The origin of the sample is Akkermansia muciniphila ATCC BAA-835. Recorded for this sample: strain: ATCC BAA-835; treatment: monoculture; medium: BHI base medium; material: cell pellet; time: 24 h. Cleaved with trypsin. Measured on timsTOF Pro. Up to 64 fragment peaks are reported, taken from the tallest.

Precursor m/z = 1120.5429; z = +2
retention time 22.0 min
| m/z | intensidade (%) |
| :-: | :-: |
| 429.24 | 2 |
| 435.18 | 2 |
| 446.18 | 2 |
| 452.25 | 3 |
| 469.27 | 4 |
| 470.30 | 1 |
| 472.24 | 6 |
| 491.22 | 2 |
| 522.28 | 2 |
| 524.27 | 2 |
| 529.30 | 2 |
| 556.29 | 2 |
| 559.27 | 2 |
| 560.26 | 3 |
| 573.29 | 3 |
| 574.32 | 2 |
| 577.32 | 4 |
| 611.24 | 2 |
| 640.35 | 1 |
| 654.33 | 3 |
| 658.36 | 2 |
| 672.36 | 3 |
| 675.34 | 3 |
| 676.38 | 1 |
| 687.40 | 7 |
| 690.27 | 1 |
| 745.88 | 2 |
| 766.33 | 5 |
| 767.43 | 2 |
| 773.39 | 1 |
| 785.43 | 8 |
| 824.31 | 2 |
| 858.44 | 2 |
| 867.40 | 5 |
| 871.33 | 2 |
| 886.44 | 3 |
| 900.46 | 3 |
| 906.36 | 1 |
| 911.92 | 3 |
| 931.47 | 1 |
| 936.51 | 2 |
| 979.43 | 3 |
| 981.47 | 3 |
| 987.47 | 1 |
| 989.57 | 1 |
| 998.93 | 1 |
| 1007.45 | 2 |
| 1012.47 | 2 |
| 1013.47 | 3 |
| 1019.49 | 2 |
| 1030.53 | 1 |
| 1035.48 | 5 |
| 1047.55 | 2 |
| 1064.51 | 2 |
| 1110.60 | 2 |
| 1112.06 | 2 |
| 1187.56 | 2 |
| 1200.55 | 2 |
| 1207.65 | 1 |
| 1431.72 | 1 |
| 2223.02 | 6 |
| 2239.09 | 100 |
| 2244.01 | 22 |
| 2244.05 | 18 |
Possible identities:
  LLSDGSVLDFGTPATFQDNSR [0.99]
Elemental formula: C97H150N26O35
Calculated mass: 2239.0757 Da
Precursor mass error: -2.0 ppm
Matched intensity: 15%
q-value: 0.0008
Protein match: Outer membrane autotransporter barrel domain protein (Amuc_0687, B2UPY9)
Residues: 573-593
Protein's organism: Akkermansia muciniphila
Precursor neutral mass: 2239.071 Da
Peptide ends: one end was not made by the enzyme
Stretches of unproven order: S3-D4, G5-S6, G11-T12, P13-A14, T15-Q17, D18-R21
Matched peaks: 491.22 (y4); 867.40 (y7); 1035.48 (y9); 1007.45 (y19^2); 429.24 (b4); 573.29 (b6); 672.36 (b7); 785.43 (b8); 900.46 (b9); 1047.55 (b10); 560.26 (y10-NH3^2); 998.93 (y19-NH3^2); 654.33 (b7-H2O); 767.43 (b8-H2O)